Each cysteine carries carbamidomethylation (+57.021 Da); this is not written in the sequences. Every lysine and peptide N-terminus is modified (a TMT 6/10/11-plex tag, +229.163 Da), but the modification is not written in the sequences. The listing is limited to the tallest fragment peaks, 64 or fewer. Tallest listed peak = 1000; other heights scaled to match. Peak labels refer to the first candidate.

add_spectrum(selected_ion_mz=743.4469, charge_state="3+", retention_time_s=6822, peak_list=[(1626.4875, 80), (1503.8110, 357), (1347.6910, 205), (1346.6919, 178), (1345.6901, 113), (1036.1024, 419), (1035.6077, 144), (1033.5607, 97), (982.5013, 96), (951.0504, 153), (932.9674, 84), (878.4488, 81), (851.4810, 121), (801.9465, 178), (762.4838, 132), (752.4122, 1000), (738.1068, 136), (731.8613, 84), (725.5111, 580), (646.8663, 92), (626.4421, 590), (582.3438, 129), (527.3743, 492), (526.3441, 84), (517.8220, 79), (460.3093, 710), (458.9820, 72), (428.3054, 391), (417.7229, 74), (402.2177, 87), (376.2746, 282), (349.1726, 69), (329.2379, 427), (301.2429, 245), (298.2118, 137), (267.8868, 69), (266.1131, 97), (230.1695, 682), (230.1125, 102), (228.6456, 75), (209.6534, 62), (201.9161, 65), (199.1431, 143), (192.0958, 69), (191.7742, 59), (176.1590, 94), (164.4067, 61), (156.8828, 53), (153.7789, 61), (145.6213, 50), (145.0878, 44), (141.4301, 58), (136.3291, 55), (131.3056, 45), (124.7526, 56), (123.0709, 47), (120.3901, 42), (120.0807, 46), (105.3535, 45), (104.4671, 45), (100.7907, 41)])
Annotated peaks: [(376.2746, "y1"), (460.3093, "y3(2+)"), (517.8220, "y4(2+)"), (582.3438, "y5(2+)"), (646.8663, "y6(2+)"), (1503.8110, "y8"), (752.4122, "y8(2+)"), (801.9465, "y9(2+)"), (851.4810, "y10(2+)"), (329.2379, "b1"), (428.3054, "b2"), (527.3743, "b3"), (626.4421, "b4"), (725.5111, "b5"), (301.2429, "a1"), (199.1431, "int(VV)"), (298.2118, "int(VVV)"), (230.1695, "cleaved tag")]
Suggested sequence: VVVVVPNEEDWKK - 0.99
Chemical formula: C95[13C]12H173N20[15N]3O27
Matched intensity: 63%
Backbone bonds with an ion: 10 of 12
Protein: Uncharacterized protein (HNRNPUL2, A0ABI7YLJ9)
Protein positions: 560-572
Organism: Felis catus
Neutral mass: 2227.319 Da
Stretches of unproven order: P6-N7, W11-K12

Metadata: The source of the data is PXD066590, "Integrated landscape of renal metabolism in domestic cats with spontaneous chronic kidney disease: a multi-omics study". The analysed material came from Felis catus. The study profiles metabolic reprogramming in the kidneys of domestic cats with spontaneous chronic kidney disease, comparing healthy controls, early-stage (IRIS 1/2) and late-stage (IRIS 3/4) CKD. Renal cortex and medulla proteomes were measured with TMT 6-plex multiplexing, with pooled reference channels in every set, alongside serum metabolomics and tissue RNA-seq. Experimental condition: material: kidney cortex. Peptides were generated by digestion with trypsin. Acquired on Orbitrap Fusion Lumos.